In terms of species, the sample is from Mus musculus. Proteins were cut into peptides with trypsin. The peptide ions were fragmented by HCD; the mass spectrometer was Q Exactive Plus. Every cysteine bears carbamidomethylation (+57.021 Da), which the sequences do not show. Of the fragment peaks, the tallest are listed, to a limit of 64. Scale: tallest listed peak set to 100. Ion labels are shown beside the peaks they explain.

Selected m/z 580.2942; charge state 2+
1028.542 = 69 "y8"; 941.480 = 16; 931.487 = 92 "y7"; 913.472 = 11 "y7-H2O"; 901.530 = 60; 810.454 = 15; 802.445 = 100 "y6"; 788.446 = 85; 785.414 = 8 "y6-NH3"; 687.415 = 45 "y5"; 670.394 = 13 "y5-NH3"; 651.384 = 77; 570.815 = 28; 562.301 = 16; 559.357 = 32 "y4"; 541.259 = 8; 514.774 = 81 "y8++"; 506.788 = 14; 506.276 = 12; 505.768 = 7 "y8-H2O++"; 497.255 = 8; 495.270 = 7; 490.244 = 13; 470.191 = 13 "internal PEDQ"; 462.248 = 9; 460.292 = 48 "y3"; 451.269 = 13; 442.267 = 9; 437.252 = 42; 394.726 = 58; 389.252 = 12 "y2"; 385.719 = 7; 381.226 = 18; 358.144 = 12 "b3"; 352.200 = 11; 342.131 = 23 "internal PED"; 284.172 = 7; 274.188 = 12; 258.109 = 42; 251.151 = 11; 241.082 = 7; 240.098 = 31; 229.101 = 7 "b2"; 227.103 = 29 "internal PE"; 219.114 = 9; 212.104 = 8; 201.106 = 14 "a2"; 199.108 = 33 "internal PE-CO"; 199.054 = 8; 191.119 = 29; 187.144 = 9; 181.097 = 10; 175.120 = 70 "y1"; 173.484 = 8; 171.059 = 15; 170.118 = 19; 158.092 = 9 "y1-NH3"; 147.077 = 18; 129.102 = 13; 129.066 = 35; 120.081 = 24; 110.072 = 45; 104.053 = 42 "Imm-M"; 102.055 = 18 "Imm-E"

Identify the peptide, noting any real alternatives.
MPEDQVAK[hydroxyisobutyryl]R (90%)

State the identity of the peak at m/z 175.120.
The m/z 175.120 peak is y1, meaning the last residue (R), charge 1+.

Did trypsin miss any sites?
Zero missed sites.

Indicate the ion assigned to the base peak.
m/z 802.445: y6, the last 6 residues (DQVAKR), charge 1+.

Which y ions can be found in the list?
y1, y2, y3, y4, y5, y6, y7 and y8.